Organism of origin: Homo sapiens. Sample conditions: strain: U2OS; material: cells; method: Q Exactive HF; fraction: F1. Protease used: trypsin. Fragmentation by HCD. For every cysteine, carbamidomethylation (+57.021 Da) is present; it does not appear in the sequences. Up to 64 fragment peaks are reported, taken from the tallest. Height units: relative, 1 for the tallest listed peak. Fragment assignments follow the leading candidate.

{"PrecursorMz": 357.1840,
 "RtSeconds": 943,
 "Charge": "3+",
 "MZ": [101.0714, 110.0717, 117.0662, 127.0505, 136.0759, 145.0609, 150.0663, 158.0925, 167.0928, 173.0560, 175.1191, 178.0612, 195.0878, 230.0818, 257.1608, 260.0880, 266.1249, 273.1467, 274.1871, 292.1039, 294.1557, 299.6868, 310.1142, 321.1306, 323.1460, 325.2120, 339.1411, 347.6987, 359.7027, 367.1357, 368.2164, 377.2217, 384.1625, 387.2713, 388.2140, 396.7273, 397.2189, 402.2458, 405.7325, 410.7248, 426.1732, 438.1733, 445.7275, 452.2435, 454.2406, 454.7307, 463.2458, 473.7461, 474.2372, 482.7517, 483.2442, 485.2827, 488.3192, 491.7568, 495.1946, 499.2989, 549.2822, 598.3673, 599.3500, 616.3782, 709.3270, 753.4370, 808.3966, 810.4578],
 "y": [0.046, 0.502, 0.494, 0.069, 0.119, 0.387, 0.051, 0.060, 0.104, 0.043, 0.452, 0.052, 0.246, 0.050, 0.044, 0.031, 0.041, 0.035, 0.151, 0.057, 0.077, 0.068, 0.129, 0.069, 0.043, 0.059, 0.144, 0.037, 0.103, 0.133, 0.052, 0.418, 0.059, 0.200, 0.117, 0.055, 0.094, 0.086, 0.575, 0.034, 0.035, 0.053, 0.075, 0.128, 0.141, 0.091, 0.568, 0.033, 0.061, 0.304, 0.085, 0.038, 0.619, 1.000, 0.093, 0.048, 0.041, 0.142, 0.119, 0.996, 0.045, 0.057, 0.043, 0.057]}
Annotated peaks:
mz,ion
175.1191,y1 +R
274.1871,y2 +V
387.2713,y3 +L
488.3192,y4 +T
616.3782,y5 +Q
753.4370,y6 +H
377.2217,y6^2+
810.4578,y7 +G
405.7325,y7^2+
463.2458,y8^2+ +D
491.7568,y9^2+ +G
145.0609,b2 +SG
260.0880,b3 +D
158.0925,y1-NH3
257.1608,y2-NH3
598.3673,y5-H2O
599.3500,y5-NH3
299.6868,y5-H2O^2+
368.2164,y6-H2O^2+
396.7273,y7-H2O^2+
397.2189,y7-NH3^2+
454.2406,y8-H2O^2+
454.7307,y8-NH3^2+
482.7517,y9-H2O^2+
483.2442,y9-NH3^2+
127.0505,b2-H2O
117.0662,a2
167.0928,int. GH-CO
173.0560,int. GD
195.0878,int. GH
266.1249,int. HQ
310.1142,int. DGH
323.1460,int. GHQ
367.1357,int. GDGH
438.1733,int. DGHQ
101.0714,immonium Q
110.0717,immonium H
Putative peptide: SGDGHQTLVR
Assignment confidence: high
Other possibilities: none
Molecular formula: C43H72N16O16 | Mass error: -1.0 ppm | Explained intensity: 83% | Protein match: Histone-lysine N-methyltransferase SETD5 (SETD5, Q9C0A6) | Precursor neutral mass: 1068.530 Da | Stretches of unproven order: none